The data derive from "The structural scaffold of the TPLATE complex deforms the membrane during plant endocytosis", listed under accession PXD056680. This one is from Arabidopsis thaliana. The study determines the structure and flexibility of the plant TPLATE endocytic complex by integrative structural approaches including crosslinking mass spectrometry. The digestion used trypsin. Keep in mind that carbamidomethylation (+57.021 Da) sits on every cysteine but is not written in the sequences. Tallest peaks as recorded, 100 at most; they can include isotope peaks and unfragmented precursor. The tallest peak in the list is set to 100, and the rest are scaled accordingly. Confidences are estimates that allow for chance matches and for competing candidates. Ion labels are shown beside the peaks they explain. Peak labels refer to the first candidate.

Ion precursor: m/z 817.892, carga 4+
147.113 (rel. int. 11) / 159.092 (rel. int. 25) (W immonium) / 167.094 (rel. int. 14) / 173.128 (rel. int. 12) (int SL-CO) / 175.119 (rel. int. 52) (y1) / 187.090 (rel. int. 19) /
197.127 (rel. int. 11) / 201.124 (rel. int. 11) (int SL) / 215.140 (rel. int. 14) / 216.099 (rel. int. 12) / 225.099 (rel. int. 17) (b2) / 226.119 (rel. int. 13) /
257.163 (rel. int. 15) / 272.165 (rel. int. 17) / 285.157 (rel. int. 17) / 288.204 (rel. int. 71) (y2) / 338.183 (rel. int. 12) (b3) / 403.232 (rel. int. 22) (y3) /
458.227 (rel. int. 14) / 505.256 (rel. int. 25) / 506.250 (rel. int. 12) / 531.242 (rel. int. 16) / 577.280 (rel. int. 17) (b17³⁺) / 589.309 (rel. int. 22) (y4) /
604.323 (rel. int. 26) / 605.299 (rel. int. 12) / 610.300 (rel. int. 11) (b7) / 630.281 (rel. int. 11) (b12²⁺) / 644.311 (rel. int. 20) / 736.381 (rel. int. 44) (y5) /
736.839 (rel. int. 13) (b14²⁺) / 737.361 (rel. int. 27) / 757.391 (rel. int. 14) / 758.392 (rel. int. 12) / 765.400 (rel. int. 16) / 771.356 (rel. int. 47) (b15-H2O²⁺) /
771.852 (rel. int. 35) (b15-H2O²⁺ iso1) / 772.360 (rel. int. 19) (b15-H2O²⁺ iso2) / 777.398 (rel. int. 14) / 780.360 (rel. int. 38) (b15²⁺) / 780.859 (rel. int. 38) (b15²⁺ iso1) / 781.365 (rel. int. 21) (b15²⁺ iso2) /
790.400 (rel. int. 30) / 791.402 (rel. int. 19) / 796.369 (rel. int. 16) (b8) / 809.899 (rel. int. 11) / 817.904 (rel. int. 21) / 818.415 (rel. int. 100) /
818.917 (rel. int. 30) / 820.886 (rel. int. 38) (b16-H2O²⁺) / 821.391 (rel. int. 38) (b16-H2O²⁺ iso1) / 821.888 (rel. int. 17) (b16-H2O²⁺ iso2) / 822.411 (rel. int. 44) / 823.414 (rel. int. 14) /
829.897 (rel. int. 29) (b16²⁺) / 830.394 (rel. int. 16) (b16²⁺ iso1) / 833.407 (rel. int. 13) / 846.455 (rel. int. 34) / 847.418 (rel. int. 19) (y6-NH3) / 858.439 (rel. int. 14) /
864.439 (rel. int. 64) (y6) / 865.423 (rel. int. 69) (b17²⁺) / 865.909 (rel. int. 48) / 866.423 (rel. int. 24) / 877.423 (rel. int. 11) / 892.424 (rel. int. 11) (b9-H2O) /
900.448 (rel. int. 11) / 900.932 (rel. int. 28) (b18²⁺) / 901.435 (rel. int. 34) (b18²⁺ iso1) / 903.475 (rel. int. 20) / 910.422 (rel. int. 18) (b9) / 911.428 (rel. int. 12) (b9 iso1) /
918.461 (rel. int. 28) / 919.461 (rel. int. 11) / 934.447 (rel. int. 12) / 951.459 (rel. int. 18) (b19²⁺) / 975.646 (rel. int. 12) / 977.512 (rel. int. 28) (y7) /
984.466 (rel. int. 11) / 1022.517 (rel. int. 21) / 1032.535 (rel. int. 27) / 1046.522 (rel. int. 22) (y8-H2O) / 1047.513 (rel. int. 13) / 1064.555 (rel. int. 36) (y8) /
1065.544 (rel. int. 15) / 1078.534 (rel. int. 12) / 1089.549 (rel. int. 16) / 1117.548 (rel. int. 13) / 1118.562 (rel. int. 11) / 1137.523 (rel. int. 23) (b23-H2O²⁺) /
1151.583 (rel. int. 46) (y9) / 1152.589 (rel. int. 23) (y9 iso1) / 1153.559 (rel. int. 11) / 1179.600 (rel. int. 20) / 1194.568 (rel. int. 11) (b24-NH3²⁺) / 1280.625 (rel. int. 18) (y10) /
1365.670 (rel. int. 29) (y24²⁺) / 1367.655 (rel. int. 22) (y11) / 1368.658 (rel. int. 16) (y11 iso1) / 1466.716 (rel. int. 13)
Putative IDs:
- HSLSGGAWNPHDVNSVAATSESSIQFWDLR (0.99)
Modifications: none; Formula: C143H210N42O47; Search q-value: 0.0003; Observed mass: 3267.539 Da